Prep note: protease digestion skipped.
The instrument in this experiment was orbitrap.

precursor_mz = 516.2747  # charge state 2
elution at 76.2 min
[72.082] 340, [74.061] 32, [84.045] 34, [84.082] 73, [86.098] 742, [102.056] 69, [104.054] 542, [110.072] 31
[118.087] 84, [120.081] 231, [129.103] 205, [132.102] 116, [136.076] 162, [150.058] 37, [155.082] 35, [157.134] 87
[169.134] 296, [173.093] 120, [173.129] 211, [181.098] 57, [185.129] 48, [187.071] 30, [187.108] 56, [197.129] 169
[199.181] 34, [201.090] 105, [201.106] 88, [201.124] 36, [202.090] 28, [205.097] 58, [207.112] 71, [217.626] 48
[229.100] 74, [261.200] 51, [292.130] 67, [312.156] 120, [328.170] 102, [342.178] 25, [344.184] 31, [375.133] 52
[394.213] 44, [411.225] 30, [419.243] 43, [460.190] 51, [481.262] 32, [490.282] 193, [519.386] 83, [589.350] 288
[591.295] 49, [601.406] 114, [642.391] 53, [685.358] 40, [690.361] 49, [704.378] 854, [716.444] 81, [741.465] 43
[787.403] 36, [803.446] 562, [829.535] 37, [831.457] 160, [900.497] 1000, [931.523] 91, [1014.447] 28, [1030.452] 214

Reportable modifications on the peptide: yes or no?
None.

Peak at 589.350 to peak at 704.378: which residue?
Delta = 115.028; match: aspartate (D) (residue mass 115.027).

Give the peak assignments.
132.102,y1
419.243,y3
490.282,y4
589.350,y5
704.378,y6
803.446,y7
900.497,y8
229.100,b2
328.170,b3
201.106,a2
169.134,internal PV-CO
197.129,internal PV
312.156,internal PVD
411.225,internal PVDV
72.082,V immonium
86.098,L/I immonium
104.054,M immonium

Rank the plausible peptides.
MPVDVAMRL
Estimated probability: 0.99

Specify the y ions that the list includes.
y1, y3, y4, y5, y6, y7 and y8.